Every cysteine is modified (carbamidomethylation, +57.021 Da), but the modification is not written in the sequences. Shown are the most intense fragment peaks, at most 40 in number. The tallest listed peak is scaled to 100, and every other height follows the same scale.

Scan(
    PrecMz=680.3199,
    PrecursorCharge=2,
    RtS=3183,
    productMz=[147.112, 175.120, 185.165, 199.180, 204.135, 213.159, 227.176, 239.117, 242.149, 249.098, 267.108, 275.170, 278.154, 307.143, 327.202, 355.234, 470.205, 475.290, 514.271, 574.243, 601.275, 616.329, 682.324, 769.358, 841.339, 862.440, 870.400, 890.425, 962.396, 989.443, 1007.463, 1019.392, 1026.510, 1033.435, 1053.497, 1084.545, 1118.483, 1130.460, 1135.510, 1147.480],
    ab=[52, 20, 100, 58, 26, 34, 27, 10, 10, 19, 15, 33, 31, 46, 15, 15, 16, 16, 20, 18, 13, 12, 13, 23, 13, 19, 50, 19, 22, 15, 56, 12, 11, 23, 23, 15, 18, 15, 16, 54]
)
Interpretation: LVNANGEAVYCK + a sodium ion in place of a proton (+21.982 Da) (site open)
ID confidence: 90%
Fragment ions:
147.112	y1 +K
307.143	y2 +C
470.205	y3 +Y
962.396	y8
1033.435	y9 +A
1147.480	y10 +N
574.243	y10²⁺
213.159	b2 +LV
327.202	b3 +N
890.425	b9
1053.497	b10 +Y
1130.460	y10-NH3
185.165	a2
862.440	a9

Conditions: The biological material was derived from Rattus norvegicus. Proteins were proteolysed with trypsin. Spectra were recorded on Q Exactive using HCD fragmentation.